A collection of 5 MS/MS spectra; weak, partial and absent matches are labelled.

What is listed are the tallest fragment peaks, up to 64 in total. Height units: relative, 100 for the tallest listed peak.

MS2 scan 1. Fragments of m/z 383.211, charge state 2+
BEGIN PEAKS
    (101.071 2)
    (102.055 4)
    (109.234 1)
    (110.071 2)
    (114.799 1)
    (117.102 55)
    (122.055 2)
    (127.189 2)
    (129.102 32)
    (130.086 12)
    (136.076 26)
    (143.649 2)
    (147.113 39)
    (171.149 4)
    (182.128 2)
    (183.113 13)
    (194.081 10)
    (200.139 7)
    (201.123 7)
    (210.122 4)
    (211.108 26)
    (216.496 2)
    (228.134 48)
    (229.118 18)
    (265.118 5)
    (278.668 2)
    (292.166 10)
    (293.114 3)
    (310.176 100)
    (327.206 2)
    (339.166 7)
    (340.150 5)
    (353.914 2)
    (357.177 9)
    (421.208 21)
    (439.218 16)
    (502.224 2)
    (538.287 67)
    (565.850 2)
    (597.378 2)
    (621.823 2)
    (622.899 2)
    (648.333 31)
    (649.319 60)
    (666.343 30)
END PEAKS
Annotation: -
Best candidate: unassigned

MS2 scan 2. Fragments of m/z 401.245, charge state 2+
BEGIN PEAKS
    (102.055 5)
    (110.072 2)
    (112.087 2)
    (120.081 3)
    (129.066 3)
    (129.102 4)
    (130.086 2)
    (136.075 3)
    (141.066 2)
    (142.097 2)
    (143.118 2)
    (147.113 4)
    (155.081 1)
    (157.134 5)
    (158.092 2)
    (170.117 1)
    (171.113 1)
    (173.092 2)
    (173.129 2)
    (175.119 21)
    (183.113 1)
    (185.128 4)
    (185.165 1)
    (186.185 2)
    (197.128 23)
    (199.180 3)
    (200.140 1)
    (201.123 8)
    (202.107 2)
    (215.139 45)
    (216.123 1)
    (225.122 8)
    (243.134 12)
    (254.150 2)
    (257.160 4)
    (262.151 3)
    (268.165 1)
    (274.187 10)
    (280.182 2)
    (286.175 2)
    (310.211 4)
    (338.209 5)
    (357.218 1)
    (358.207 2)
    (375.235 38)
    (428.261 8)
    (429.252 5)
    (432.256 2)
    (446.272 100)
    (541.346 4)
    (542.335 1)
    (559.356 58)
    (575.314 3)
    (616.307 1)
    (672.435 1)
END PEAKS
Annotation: 175.119 = y1; 274.187 = y2; 375.235 = y3; 446.272 = y4; 559.356 = y5; 280.182 = y5²⁺; 672.435 = y6; 243.134 = b2; 158.092 = y1-NH3; 257.160 = y2-NH3; 358.207 = y3-NH3; 428.261 = y4-H2O; 541.346 = y5-H2O; 542.335 = y5-NH3; 225.122 = b2-H2O; 338.209 = b3-H2O; 102.055 = a1; 215.139 = a2; 155.081 = int AT-H2O; 157.134 = int IA-CO; 173.092 = int AT; 173.129 = int TV-CO; 183.113 = int TV-H2O; 185.128 = int IA; 201.123 = int TV; 268.165 = int IAT-H2O; 286.175 = int IAT; 112.087 = R-NH3 immonium
Best candidate: ELIATVR
Confidence: very likely, 95%
Alternatives: none
Bonds covered: 6 of 6
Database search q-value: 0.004
Organism: Danio rerio

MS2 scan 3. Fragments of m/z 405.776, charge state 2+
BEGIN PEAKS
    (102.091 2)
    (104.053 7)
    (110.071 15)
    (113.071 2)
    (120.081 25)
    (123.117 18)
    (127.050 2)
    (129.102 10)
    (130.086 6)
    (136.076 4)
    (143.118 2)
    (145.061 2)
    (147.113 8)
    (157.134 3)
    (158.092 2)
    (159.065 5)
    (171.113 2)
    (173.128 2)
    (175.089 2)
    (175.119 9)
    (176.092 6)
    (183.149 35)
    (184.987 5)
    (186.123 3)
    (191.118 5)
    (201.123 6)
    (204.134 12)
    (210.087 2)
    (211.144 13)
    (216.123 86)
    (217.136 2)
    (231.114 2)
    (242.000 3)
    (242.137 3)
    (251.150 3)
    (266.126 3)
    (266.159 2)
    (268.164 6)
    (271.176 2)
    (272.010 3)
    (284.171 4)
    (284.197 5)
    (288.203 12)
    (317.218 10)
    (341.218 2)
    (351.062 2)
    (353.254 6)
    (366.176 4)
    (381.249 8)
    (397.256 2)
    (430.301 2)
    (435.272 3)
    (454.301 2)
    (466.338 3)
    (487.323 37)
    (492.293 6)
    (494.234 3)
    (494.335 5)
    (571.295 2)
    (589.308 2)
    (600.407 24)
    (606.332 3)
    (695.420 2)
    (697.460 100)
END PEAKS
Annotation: 147.113 = y1; 204.134 = y2; 317.218 = y3; 430.301 = y4; 487.323 = y5; 600.407 = y6; 697.460 = y7; 211.144 = b2; 381.249 = b4; 494.335 = b5; 129.102 = y1-H2O; 130.086 = y1-NH3; 186.123 = y2-H2O; 183.149 = a2; 353.254 = a4; 466.338 = a5; 143.118 = int IG-CO; 171.113 = int IG; 268.164 = int PIG; 284.197 = int IGL; 341.218 = int GLLG
Best candidate: IPIGLLGK
Confidence: near certain, 99%
Alternatives: none
Bonds covered: 7 of 7
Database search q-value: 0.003
Organism: Danio rerio

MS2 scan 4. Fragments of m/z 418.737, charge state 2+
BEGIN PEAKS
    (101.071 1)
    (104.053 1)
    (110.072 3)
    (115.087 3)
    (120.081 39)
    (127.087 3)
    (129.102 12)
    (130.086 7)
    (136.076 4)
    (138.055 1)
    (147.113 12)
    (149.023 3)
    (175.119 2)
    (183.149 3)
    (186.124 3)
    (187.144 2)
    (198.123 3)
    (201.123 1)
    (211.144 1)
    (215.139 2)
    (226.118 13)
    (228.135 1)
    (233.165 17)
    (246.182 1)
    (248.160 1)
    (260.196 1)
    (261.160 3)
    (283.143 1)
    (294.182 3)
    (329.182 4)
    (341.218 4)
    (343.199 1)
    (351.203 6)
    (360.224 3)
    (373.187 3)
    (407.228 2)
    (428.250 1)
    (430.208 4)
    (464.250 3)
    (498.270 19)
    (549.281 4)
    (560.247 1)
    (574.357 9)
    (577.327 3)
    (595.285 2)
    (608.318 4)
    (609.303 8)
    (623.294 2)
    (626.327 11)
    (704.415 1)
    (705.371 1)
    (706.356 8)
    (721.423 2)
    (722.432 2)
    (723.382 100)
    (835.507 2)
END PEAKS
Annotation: 147.113 = y1; 294.182 = y2; 351.203 = y3; 498.270 = y4; 626.327 = y5; 723.382 = y6; 211.144 = b2; 129.102 = y1-H2O; 130.086 = y1-NH3; 609.303 = y5-NH3; 706.356 = y6-NH3; 183.149 = a2; 198.123 = int PQ-CO; 226.118 = int PQ; 373.187 = int PQF; 430.208 = int PQFG; 101.071 = Q immonium; 120.081 = F immonium
Best candidate: LPQFGFK
Confidence: toss-up, 50%
Alternatives: IPQFGFK (toss-up, 50%)
The I/L forms fit the peaks equally well.

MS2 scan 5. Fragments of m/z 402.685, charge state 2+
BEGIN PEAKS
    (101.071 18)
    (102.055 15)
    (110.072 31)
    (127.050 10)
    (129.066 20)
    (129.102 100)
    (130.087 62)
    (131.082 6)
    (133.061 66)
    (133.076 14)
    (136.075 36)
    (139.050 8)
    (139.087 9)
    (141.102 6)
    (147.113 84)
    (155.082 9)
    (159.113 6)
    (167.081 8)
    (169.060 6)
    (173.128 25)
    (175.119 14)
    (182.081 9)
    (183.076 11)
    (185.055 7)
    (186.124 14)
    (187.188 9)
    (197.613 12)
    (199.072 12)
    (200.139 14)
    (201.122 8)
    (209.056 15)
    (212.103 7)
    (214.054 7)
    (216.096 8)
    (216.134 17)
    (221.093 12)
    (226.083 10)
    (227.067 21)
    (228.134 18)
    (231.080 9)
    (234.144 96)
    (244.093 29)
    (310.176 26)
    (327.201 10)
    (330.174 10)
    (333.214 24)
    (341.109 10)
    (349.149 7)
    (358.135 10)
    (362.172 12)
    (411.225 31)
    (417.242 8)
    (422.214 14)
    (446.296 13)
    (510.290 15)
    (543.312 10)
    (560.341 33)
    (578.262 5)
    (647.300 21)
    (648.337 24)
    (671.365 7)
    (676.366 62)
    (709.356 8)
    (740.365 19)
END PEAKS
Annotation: -
Best candidate: unassigned

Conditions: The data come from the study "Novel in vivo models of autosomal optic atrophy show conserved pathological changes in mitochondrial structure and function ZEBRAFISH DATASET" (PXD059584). Species: Danio rerio. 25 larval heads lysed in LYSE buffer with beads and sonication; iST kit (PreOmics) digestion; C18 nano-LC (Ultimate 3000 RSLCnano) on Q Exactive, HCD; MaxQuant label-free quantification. Experimental condition: material: larval heads. Protein digestion was performed with trypsin. Instrument = Q Exactive. Fragment m/z values are singly charged equivalents where a charge could be assigned, and as recorded otherwise.